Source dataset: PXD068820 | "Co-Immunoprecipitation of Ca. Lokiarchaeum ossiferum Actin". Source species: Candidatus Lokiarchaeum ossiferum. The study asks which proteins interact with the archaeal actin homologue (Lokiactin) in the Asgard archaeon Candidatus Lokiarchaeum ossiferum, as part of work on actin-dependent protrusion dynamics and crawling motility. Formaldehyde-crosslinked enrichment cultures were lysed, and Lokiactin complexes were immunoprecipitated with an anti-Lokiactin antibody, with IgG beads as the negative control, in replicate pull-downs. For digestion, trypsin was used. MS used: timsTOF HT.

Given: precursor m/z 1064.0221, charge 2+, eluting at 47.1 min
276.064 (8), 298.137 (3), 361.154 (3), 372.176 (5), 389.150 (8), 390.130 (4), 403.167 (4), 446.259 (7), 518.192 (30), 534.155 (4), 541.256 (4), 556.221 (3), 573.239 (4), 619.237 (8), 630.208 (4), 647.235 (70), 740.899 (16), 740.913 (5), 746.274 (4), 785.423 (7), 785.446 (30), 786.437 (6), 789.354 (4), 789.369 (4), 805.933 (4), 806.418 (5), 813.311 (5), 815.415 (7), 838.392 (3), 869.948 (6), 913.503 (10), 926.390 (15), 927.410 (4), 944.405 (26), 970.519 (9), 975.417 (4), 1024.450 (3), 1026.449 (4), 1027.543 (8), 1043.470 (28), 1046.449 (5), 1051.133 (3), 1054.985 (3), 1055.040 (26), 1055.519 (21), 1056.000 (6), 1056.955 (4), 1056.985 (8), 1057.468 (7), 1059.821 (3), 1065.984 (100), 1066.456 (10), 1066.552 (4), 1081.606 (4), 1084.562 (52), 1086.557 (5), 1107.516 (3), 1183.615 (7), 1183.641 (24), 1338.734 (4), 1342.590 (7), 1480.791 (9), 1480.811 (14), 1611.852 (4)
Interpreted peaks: 446.259 (y4), 785.446 (y7 +PEL), 913.503 (y9 +GA), 970.519 (y10 +G), 1027.543 (y11 +G), 1084.562 (y12 +G), 1183.641 (y13 +V), 1480.791 (y16 +PSI), 740.899 (y16++), 869.948 (y18++ +EE), 276.064 (b2 +DC[Carbamidomethyl]), 389.150 (b3 +I), 518.192 (b4 +E), 647.235 (b5 +E), 944.405 (b8 +PSI), 1043.470 (b9 +V), 1342.590 (b14), 1066.552 (y12-H2O), 813.311 (b7-H2O), 926.390 (b8-H2O), 361.154 (a3), 619.237 (a5), 1055.519 (prec-NH3++), 298.137 (int APE), 372.176 (int IEE), 403.167 (int C[Carbamidomethyl]IE)
Possible identities:
* DC[Carbamidomethyl]IEEPSIVGGGGAPELEVAK - 99%
Mods: carbamidomethylation on C2 | Matched intensity: 58% | Backbone bonds with an ion: 11 of 20 | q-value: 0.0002 | Organism: Candidatus Lokiarchaeum